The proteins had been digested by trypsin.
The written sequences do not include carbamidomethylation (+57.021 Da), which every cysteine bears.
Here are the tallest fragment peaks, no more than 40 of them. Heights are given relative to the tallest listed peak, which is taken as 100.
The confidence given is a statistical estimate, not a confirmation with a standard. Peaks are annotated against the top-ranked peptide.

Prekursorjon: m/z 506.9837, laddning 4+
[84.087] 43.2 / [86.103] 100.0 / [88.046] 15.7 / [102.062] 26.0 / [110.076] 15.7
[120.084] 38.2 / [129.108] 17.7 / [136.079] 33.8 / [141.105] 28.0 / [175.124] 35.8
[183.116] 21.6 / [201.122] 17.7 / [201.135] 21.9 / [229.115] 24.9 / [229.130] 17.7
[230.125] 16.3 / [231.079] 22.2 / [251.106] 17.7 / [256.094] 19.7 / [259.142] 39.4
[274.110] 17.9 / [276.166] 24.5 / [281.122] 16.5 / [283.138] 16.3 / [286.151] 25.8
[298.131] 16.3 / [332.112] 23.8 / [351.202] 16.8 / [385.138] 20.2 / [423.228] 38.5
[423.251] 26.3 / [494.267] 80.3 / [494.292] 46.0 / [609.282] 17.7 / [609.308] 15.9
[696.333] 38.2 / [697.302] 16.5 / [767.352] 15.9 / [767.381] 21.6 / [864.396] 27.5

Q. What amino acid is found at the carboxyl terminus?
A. R, that is, arginine.

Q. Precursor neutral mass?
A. In daltons, 2023.906, from (m/z − 1.00728) × 4.

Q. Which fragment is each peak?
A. 175.12: y1 +R | 276.17: y2 +T | 423.23: y3 +F | 494.27: y4 +A | 609.31: y5 +D | 696.33: y6 +S | 767.38: y7 +A | 864.40: y8 +P | 229.12: b2 +ID | 286.15: b3 +G | 259.14: y2-NH3 | 201.12: a2 | 332.11: internal TDD

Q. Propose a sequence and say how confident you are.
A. IDGETNTDDLSPASDAFTR - 99%

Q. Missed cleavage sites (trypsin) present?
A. Zero.

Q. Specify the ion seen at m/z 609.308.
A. The signal at m/z 609.308 is annotated y5: the last 5 residues (DAFTR), charge 1+.

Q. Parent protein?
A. Aconitate hydratase B (acnB, P56418, Helicobacter pylori), residues 176 to 194.